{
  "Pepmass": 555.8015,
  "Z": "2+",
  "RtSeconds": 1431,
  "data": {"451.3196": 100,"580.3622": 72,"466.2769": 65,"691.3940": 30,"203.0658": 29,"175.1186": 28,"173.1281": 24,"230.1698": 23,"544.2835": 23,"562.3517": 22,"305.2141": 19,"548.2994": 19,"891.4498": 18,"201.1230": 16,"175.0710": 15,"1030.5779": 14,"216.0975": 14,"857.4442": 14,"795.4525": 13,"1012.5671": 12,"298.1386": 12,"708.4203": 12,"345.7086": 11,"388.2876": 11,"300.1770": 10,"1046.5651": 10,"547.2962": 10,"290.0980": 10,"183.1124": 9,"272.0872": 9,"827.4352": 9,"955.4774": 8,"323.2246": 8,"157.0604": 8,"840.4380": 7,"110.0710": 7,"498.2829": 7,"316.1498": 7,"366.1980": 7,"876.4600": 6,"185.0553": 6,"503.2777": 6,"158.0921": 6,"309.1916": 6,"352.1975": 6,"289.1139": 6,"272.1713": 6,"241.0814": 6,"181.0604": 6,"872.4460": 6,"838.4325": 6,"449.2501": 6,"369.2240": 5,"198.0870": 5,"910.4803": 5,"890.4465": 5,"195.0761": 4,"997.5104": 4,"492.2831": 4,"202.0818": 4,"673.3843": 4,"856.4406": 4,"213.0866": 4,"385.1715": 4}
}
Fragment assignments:
y1 +K(tmtpro) 451.3196
y2 +E 580.3622
y3 +Q 708.4203
y4 +S 795.4525
y5 +D 910.4803
y6 +S 997.5104
b2 +LS 201.1230
b3 +D 316.1498
y2-H2O 562.3517
y3-NH3 691.3940
b2-H2O 183.1124
b3-H2O 298.1386
b4-H2O 385.1715
a2 173.1281
internal SDS-H2O 272.0872
internal SDS 290.0980
whole tag 305.2141
Best match: LSDSQEK(tmtpro) (prob. 0.99)
Molecular formula: C40[13C]7H80N10[15N]2O18 | Precursor mass error: -0.4 ppm | Share of listed intensity explained: 42% | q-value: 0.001 | Precursor neutral mass: 1109.588 Da

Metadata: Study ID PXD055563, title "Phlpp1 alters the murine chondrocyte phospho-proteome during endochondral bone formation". Origin (species): Mus musculus. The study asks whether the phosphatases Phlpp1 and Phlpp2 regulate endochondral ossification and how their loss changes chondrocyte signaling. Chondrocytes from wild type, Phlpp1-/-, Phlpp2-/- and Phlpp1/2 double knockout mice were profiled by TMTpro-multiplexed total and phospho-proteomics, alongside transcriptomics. Sample conditions: material: chondrocytes; extract: total protein (unenriched); fraction: 08. Cleavage enzyme: trypsin. Spectra were acquired on Orbitrap Fusion Lumos.